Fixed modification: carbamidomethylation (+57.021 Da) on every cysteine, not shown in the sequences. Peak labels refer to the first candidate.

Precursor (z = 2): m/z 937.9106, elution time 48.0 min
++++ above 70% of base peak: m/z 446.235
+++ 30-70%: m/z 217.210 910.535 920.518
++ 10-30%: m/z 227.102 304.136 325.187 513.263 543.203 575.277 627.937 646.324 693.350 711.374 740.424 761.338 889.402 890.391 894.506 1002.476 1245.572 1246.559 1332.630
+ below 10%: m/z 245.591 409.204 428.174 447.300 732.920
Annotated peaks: 227.102 PE internal, 428.174 b5, 446.235 y4, 543.203 b6, 575.277 y5, 646.324 y6, 761.338 y7, 889.402 y8, 1002.476 y9, 1245.572 y11, 1332.630 y12
Ranking:
* SGGPEDSGWLQDAEPSSR	secure
Molecular formula: C77H115N23O32 | Share of listed intensity explained: 47% | Bonds covered: 9 of 17 | From protein: Retinoic acid receptor responder (Tazarotene induced) 1 (RARRES1, Q0P5D6) | Protein's organism: Bos taurus | Stretches of unproven order: S1-E5, G8-W9, P15-R18

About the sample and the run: Taxonomy: Bos taurus. Experimental condition: material: anterior pituitary; time: 21 weeks of age. The proteins underwent trypsin digestion. The measurements used Q Exactive HF as the mass spectrometer and HCD for fragmentation.